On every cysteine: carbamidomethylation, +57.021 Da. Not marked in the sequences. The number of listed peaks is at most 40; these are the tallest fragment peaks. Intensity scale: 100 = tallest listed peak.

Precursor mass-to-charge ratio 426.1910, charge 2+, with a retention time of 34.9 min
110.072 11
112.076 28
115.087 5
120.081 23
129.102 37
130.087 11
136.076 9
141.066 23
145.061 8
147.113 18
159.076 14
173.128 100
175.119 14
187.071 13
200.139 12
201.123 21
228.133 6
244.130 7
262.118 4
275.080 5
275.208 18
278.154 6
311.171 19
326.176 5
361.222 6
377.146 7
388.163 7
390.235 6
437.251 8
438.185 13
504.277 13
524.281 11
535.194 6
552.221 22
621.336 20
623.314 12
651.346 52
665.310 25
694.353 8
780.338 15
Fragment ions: {"147.113": "y(1)+", "278.154": "y(2)+", "438.185": "y(3)+", "552.221": "y(4)+", "665.310": "y(5)+", "780.338": "y(6)+", "187.071": "b(2)+", "129.102": "y(1)-H2O+", "130.087": "y(1)-NH3+", "535.194": "y(4)-NH3+", "159.076": "a(2)+", "388.163": "internal LNC"}
Ranked matches:
1. ADLNCMK: 99%
Formula: C33H58N10O12S2
Explained intensity: 29%
Backbone bonds with an ion: 6 of 6
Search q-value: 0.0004
Order not shown by the fragments: none

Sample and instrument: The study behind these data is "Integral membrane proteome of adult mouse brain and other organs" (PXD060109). Sample species: Mus musculus. The sample: genotype: wild type; material: kidney; extract: integral membrane fraction (carbonate-extracted); time: adult. Cleavage enzyme: trypsin.